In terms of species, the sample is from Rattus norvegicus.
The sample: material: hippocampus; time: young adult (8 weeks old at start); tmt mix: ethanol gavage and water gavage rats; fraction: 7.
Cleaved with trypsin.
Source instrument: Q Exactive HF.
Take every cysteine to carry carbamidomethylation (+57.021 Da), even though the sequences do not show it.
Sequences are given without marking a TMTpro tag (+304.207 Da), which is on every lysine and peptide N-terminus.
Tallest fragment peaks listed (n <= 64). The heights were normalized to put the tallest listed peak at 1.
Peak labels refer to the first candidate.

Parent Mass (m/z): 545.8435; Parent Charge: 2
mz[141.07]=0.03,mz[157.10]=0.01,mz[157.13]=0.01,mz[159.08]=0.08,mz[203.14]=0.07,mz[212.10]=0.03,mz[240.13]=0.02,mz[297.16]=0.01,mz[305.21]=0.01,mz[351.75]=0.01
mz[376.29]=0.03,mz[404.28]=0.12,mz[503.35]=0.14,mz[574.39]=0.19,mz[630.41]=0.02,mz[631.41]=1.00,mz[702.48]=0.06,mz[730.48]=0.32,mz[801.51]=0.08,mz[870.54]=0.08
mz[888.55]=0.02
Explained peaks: {"203.14": "y2 +AL", "404.28": "b1 +V", "503.35": "b2 +V", "574.39": "b3 +A", "631.41": "b4 +G", "730.48": "b5 +V", "801.51": "b6 +A", "888.55": "b7 +S", "870.54": "b7-18", "376.29": "a1", "702.48": "a5", "141.07": "internal AS-18", "157.10": "internal GV", "159.08": "internal AS", "305.21": "intact tag"}
Candidate peptides:
  VVAGVASAL, probability 0.99
PTMs: only the fixed ones
Theoretical neutral mass: 1089.6718 Da
Bonds covered: 7 of 8
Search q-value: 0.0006
Observed mass: 1089.672 Da
Residues the ladder does not order: A8-L9